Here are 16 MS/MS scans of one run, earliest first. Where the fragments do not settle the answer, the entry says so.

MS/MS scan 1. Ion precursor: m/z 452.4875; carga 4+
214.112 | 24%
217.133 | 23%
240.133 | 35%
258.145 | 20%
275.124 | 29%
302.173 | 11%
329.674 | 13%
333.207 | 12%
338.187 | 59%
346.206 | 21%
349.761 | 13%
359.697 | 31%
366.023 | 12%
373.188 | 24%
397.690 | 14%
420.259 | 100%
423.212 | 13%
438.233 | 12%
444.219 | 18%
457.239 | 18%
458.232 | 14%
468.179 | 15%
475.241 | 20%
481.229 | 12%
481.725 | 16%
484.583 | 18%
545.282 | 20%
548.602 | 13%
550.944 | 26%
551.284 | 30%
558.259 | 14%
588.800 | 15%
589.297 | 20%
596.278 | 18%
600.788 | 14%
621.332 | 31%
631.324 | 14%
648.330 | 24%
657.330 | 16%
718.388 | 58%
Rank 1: GVK(lac)HHSGGEKPFQAQK
Estimated probability: 35%
Peak assignments: 718.388 y_6; 359.697 y_6^2; 621.332 y_5; 551.284 y_14^3 13C; 550.944 y_14^3; 373.188 internal PFQ; 648.330 y_12-H2O^2; 346.206 y_3; 258.145 y_2-NH3; 475.241 internal K(lac)HH; 545.282 b_10^2; 589.297 y_11^2 13C; 444.219 internal PFQA; 457.239 y_4-NH3; 657.330 y_12^2; 588.800 y_11^2; 631.324 b_5; 481.229 b_9^2

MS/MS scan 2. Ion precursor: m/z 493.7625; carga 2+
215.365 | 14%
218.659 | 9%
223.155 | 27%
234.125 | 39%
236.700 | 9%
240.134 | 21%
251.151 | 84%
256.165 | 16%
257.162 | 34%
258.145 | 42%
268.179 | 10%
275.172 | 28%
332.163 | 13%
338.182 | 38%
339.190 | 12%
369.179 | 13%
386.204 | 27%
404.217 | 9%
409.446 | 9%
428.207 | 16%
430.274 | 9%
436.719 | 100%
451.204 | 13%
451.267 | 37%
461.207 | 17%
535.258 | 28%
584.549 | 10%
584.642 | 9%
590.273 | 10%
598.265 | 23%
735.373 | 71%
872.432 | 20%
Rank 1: IHK(lac)MEQK selected as M+1
Estimated probability: 90%
Bonds covered: 5 of 6 | Stretches of unproven order: Q6-K7
Peak assignments: 436.719 y_6^2; 251.151 b_2; 735.373 y_5; 258.145 y_2-NH3; 338.182 internal HK(lac); 451.267 b_3; 257.162 y_2-H2O; 275.172 y_2; 535.258 y_4; 386.204 y_3-H2O; 223.155 a_2; 598.265 internal HK(lac)ME; 872.432 y_6; 461.207 internal K(lac)ME; 428.207 y_6-NH3^2; 332.163 internal K(lac)M; 404.217 y_3

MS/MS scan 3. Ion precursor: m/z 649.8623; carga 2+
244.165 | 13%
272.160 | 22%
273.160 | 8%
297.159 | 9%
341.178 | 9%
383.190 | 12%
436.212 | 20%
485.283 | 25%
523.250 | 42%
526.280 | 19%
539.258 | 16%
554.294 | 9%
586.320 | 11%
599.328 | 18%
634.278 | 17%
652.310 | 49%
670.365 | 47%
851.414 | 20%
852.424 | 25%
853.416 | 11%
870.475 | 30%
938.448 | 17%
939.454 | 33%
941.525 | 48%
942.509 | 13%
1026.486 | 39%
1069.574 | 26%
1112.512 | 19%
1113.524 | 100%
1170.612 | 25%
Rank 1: KTQAK(lac)ANPAAAR
Estimated probability: 75%
Peak assignments: 941.525 y_9; 670.365 y_7; 870.475 y_8; 1069.574 y_10; 1170.612 y_11; 485.283 y_5; 599.328 y_6; 341.178 b_3-NH3; 554.294 b_11-NH3^2

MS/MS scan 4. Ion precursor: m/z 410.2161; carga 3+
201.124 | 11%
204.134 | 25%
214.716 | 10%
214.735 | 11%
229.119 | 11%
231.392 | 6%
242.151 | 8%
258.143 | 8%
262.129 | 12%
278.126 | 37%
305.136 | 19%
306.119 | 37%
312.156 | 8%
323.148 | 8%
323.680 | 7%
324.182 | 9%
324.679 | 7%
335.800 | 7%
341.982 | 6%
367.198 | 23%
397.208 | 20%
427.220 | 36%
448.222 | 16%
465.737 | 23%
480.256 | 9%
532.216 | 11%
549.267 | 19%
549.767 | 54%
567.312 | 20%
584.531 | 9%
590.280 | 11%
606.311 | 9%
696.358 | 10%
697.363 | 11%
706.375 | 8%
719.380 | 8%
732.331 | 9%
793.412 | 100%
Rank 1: LQGHPEK(lac)YGK
Estimated probability: 90%
Bonds covered: 7 of 9 | Stretches of unproven order: L1-Q2, G9-K10
Peak assignments: 793.412 y_6; 549.767 y_9-NH3^2; 427.220 internal PEK(lac); 204.134 y_2; 367.198 y_3; 465.737 y_7^2; 567.312 y_4; 397.208 y_6^2; 549.267 y_9-H2O^2; 590.280 internal PEK(lac)Y; 696.358 y_5; 323.148 internal QGH; 258.143 b_5-H2O^2; 242.151 b_2

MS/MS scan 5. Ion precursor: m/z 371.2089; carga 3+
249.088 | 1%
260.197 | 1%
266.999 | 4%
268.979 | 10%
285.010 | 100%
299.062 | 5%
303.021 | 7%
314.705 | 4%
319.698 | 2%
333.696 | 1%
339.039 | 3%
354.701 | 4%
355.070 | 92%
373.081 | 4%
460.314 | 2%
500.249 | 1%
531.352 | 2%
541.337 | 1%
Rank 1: LLNAK(lac)HSEK
Estimated probability: 30%
Peak assignments: 500.249 y_4

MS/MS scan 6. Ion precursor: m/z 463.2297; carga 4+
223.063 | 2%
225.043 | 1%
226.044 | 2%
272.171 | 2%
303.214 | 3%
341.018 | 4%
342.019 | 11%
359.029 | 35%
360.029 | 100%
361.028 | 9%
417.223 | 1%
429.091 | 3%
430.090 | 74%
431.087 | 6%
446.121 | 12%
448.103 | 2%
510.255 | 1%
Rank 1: no peptide assigned

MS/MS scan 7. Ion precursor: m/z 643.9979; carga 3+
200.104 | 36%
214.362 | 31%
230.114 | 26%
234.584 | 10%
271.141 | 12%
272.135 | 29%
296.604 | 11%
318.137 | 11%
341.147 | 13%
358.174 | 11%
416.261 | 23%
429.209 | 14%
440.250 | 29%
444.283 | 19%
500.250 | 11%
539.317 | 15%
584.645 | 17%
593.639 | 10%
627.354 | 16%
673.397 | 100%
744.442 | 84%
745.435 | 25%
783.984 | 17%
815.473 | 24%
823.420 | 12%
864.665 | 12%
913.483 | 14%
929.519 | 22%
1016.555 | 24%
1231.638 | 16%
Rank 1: SAAQAAAQTNSNAAGK(lac)QLR
Estimated probability: 75%
Peak assignments: 673.397 y_5; 744.442 y_6; 200.104 internal AQ; 230.114 b_3; 1016.555 y_9; 815.473 y_7; 416.261 y_3; 929.519 y_8; 1231.638 y_11; 429.209 b_5; 341.147 b_4-NH3; 271.141 internal AAQ; 500.250 b_6; 358.174 b_4

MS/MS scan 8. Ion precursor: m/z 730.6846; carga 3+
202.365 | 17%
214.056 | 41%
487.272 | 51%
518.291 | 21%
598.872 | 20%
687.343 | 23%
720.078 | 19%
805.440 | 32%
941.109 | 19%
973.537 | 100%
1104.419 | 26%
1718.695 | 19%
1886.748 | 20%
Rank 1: DKEQC(cam)AEENIPASSLNK(lac)GK
Estimated probability: 35%
Peak assignments: 973.537 y_9; 487.272 y_9^2; 805.440 y_7; 1104.419 b_9; 518.291 y_4

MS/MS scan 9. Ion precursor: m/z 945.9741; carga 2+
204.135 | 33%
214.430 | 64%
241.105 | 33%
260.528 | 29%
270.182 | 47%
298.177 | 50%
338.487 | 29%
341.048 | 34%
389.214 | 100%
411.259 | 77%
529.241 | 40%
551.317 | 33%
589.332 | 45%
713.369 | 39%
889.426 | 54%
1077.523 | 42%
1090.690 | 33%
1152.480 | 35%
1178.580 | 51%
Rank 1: IPK(lac)C(cam)AATTC(cam)VQSLGQGK
Estimated probability: 35%
Peak assignments: 389.214 y_4; 411.259 b_3; 889.426 y_16^2; 1178.580 y_11; 298.177 internal PK(lac); 270.182 internal PK(lac)-CO; 589.332 y_6; 1077.523 y_10; 529.241 b_9-H2O^2; 713.369 b_6; 204.135 y_2

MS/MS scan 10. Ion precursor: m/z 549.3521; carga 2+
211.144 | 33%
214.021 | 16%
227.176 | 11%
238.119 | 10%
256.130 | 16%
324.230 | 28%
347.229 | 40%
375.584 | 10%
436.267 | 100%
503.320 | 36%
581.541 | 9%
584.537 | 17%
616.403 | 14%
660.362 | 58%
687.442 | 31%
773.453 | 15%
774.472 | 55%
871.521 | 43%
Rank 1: LLPSALGVK(lac)K
Estimated probability: 80%
Other possibilities: LLPSALGVKK(lac) (5%)
The doubt is over which residue is modified.
Peak assignments (top candidate): 436.267 y_8^2; 774.472 y_7; 871.521 y_8; 347.229 y_2; 503.320 y_4; 211.144 internal LP; 687.442 y_6; 324.230 b_3; 256.130 internal PSA; 616.403 y_5; 227.176 b_2; 238.119 internal PSA-H2O

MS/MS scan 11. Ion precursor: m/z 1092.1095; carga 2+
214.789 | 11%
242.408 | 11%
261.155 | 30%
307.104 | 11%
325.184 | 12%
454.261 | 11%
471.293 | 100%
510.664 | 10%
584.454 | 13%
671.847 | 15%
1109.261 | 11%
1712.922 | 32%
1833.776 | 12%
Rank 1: KGPVSLSK(lac)SNSNAVSAIPINK
Estimated probability: 15%
Other possibilities: K(lac)GPVSLSKSNSNAVSAIPINK (10%)
The doubt is over which residue is modified.
Peak assignments (top candidate): 471.293 y_4; 1712.922 b_17; 261.155 y_2; 671.847 b_13^2; 325.184 internal PIN; 454.261 y_4-NH3

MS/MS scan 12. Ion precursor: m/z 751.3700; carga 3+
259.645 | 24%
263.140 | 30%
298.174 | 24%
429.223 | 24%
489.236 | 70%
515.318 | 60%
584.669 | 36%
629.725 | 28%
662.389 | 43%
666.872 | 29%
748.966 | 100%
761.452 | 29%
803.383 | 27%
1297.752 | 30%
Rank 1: SDKTEEIAEEEETVFPK(lac)AK
Estimated probability: 35%
Peak assignments: 515.318 y_4; 662.389 y_5; 761.452 y_6; 803.383 b_7

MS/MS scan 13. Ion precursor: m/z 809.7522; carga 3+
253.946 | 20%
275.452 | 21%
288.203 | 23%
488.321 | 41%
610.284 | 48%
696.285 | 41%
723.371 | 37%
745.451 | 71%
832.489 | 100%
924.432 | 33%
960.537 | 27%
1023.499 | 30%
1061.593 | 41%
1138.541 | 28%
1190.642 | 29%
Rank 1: HELTEISNVDVETQSGK(lac)TVIR
Estimated probability: 75%
Peak assignments: 832.489 y_7; 745.451 y_6; 610.284 b_5; 488.321 y_4; 1061.593 y_9; 723.371 b_6; 924.432 b_8; 1023.499 b_9; 1190.642 y_10; 1138.541 b_10; 960.537 y_8; 288.203 y_2

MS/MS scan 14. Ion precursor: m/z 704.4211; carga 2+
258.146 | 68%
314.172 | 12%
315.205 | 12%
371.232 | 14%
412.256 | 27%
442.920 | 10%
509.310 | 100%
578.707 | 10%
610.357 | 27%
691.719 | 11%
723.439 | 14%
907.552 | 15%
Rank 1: GK(lac)LEAIITPPPAK selected as M+1
Estimated probability: 90%
Bonds covered: 8 of 12 | Stretches of unproven order: G1-K2, A5-I6, P11-K13
Peak assignments: 509.310 y_5; 258.146 b_2; 412.256 y_4; 610.357 y_6; 907.552 y_9; 371.232 b_3; 723.439 y_7; 315.205 y_3; 314.172 internal LEA

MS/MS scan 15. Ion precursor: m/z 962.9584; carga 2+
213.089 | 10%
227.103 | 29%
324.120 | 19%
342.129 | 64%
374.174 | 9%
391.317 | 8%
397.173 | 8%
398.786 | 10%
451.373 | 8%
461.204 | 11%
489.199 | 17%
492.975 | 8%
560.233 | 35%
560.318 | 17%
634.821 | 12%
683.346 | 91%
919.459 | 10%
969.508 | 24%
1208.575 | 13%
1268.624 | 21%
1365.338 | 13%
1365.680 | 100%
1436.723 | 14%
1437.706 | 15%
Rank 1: DPEFAPPSDYFVGQK(lac)R
Estimated probability: 40%
Peak assignments: 1365.680 y_11; 683.346 y_11^2; 342.129 b_3; 560.233 b_5; 227.103 internal PE; 969.508 y_7; 1268.624 y_10; 324.120 b_3-H2O; 489.199 b_4; 560.318 y_4; 1436.723 y_12; 634.821 y_10^2; 461.204 a_4; 213.089 b_2; 374.174 internal PEF; 397.173 internal PPSD

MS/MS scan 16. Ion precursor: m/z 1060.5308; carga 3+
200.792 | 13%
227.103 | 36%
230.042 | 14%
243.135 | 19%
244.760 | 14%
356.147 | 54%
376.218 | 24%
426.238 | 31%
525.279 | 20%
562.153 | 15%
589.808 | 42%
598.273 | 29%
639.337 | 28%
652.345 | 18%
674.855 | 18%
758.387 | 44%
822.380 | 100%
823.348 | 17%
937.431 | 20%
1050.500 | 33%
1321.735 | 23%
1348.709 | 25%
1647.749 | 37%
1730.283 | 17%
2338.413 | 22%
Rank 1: K(lac)GPAPELQGVEVALAPEELELDPM(ox)AMTQK
Estimated probability: 20%
Other possibilities: K(lac)GPAPELQGVEVALAPEELELDPMAM(ox)TQK (15%)
The doubt is over which residue is modified.
Peak assignments (top candidate): 822.380 y_7; 356.147 internal PEE; 758.387 y_7-CH4SO; 589.808 b_11^2; 1647.749 y_14; 227.103 internal PE; 1050.500 y_9; 426.238 b_4; 598.273 internal PEELE; 639.337 b_12^2; 1348.709 b_13; 376.218 y_3; 525.279 b_10^2; 243.135 internal EL; 674.855 b_13^2

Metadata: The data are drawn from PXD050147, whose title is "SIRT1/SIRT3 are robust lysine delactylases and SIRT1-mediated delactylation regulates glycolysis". Organism: Homo sapiens. Experimental condition: strain: HepG2; material: cells; health: hepatoblastoma; genotype: SIRT1 knockout; extract: lysine lactylation peptide enrichment (pan anti-Kla). The digest was prepared with trypsin. Which instrument and fragmentation? Q Exactive HF and HCD.